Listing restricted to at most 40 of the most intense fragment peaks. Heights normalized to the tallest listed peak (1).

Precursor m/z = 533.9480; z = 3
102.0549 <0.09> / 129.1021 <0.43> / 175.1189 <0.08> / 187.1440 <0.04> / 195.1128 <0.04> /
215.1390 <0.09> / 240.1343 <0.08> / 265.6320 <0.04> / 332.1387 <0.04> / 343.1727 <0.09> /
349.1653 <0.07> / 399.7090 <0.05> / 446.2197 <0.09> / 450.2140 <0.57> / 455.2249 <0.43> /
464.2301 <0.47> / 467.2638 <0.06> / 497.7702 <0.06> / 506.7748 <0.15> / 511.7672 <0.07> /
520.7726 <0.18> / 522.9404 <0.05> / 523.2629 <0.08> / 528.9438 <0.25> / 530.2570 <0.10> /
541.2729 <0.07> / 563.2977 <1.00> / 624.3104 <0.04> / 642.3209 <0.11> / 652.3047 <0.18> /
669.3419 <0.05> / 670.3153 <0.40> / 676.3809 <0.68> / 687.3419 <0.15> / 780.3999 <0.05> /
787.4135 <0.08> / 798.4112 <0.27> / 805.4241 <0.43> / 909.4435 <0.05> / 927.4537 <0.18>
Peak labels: y1 +R (175.1189) | y4 +PEE (530.2570) | y4 2+ (265.6320) | b2 +IT (215.1390) | y8-NH3 (927.4537) | y8-NH3 2+ (464.2301) | a2 (187.1440) | imm(E) (102.0549)
Proposed sequence: ITPKSETELAPEER (confidence 0.60)

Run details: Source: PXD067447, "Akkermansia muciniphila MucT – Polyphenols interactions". Source organism: Akkermansia muciniphila ATCC BAA-835. Conditions of this sample: strain: MucT (ATCC BAA-835); material: cells; medium: basal medium; treatment: vehicle control; time: 12 h. Protein digestion was performed with trypsin. Peptides were fragmented with HCD and the spectra were recorded on Orbitrap Exploris 480.